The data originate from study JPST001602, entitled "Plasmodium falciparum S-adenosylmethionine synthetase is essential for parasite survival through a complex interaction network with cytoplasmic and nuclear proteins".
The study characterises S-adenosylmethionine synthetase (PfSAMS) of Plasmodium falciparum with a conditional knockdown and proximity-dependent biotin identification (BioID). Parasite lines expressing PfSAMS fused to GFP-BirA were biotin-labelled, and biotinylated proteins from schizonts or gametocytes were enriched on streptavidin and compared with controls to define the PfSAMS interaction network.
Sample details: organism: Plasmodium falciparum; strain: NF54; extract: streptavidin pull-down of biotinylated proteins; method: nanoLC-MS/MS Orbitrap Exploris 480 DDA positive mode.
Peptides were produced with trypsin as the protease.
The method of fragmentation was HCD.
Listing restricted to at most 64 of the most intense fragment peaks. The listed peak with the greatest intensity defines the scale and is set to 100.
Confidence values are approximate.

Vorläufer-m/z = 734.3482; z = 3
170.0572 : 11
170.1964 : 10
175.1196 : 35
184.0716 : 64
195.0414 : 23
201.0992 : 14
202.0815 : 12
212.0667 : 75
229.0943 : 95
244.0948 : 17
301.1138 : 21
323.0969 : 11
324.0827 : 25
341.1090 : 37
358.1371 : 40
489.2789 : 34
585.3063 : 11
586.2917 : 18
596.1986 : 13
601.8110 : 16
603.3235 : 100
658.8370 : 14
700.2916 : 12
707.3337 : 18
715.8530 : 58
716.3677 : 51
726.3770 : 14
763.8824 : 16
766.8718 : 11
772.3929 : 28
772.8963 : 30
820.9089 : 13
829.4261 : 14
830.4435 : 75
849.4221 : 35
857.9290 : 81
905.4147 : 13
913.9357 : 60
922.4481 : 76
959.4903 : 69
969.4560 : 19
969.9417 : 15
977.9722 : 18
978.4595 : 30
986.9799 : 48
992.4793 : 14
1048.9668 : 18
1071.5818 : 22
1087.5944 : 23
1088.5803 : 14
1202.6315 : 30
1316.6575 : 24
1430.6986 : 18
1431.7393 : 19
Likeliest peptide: NNEEGNLNNDKENINSNIR (near certain)
Chemical formula: C86H141N31O37; Calculated mass: 2200.0105 Da; Error: +5.6 ppm; Share of listed intensity explained: 81%; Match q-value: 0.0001; Measured neutral mass: 2200.023 Da
Ion assignments: 603.3235 = y5, 229.0943 = b2, 857.9290 = y15^2, 922.4481 = y16^2, 830.4435 = y7, 212.0667 = b2-NH3, 959.4903 = y8, 184.0716 = NS-H2O internal, 913.9357 = y16-NH3^2, 715.8530 = y12^2, 986.9799 = y17^2, 358.1371 = b3, 341.1090 = b3-NH3, 175.1196 = y1, 849.4221 = y15-NH3^2, 489.2789 = y4, 772.8963 = y13^2+i, 978.4595 = y17-NH3^2, 1202.6315 = y10, 772.3929 = y13^2, 1316.6575 = y11, 1087.5944 = y9, 301.1138 = EGN internal, 707.3337 = y12-NH3^2, 586.2917 = y5-NH3, 977.9722 = y17-H2O^2, 1430.6986 = y12, 244.0948 = NE internal, 601.8110 = y10^2, 763.8824 = y13-NH3^2, 201.0992 = a2, 829.4261 = y14^2, 658.8370 = y11^2, 820.9089 = y14-NH3^2, 202.0815 = NS internal, 585.3063 = y5-H2O